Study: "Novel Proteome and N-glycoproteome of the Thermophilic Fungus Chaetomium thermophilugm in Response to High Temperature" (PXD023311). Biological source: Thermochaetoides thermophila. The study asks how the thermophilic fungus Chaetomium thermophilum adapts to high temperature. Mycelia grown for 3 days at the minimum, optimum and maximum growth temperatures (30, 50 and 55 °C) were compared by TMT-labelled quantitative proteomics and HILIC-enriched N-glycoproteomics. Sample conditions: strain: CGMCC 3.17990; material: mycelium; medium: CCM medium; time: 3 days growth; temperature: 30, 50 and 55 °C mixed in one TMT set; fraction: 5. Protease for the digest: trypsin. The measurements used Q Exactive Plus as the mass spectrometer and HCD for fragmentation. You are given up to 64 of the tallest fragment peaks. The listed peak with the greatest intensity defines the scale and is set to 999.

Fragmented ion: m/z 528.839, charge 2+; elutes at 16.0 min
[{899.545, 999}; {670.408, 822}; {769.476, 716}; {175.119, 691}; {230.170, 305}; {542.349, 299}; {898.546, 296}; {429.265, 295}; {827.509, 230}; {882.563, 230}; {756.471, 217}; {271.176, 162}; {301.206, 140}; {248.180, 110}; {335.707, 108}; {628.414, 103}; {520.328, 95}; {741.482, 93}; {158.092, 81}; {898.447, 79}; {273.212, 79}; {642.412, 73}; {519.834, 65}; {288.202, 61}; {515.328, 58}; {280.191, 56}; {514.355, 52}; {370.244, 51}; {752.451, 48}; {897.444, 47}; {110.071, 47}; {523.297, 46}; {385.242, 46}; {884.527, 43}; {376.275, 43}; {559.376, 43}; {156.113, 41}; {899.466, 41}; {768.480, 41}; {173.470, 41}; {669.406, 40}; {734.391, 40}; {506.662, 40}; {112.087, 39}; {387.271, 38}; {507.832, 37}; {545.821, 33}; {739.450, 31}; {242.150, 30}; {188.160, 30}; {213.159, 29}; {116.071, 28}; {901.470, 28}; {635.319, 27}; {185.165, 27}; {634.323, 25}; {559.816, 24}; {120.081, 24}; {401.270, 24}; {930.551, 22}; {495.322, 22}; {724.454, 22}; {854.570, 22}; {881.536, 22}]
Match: (tmt)-AQLQVIR
Est. probability: 99%
Chemical formula: C44[13C]4H86N13[15N]O12 | Calculated mass: 1055.6654 Da | Backbone bonds with an ion: 6 of 6 | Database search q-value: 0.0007 | Protein: Ribosomal protein (CTHT_0034790, G0S6G0) | Taxon: Chaetomium thermophilum | Measured neutral mass: 1055.663 Da
Ions assigned: 112.09 (imm. R-NH3); 158.09 (y1-NH3); 175.12 (y1); 185.17 (internal VI-CO); 213.16 (internal VI); 230.17 (tag ion); 242.15 (internal QL); 271.18 (y2-NH3); 273.21 (a1); 288.20 (y2); 301.21 (b1); 370.24 (y3-NH3); 387.27 (y3); 401.27 (a2); 429.27 (b2); 514.36 (a3); 515.33 (y4); 519.83 (prec-H2O++); 520.33 (prec-NH3++); 542.35 (b3); 628.41 (y5); 642.41 (a4); 670.41 (b4); 739.45 (y6-NH3); 741.48 (a5); 752.45 (b5-NH3); 756.47 (y6); 769.48 (b5); 854.57 (a6); 882.56 (b6)